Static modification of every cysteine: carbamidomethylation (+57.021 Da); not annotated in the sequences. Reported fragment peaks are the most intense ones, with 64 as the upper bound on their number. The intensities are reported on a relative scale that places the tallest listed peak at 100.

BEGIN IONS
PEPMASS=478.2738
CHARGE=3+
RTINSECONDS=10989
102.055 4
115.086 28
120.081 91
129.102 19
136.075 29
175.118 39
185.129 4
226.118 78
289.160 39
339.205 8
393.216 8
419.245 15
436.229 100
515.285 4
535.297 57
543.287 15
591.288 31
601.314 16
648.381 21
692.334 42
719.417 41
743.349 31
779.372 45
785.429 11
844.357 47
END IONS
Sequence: MKQNVIALVFGGR
Conf.: 99%
Mods: none; Monoisotopic mass: 1431.8020 Da; Share of listed intensity explained: 52%; Backbone bonds with an ion: 7 of 12; Protein's organism: Pseudomonas putida; Neutral mass: 1431.800 Da
Fragment annotation:
* 120.081 = imm. F
* 175.118 = y1
* 185.129 = internal IA
* 289.160 = y3
* 393.216 = b7++
* 436.229 = y4
* 535.297 = y5
* 601.314 = b5
* 648.381 = y6
* 719.417 = y7
* 785.429 = b7

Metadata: Origin (species): Pseudomonas putida KT2440. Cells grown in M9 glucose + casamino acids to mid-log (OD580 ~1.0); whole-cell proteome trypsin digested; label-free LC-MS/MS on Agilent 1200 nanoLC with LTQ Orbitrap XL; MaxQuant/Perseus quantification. Sample conditions: strain: PaW85 (KT2440 isogenic); material: whole cells; genotype: rluA deletion; medium: M9 glucose + casamino acids; time: mid-log phase. Proteolysis: trypsin. The mass spectrometer was LTQ Orbitrap XL.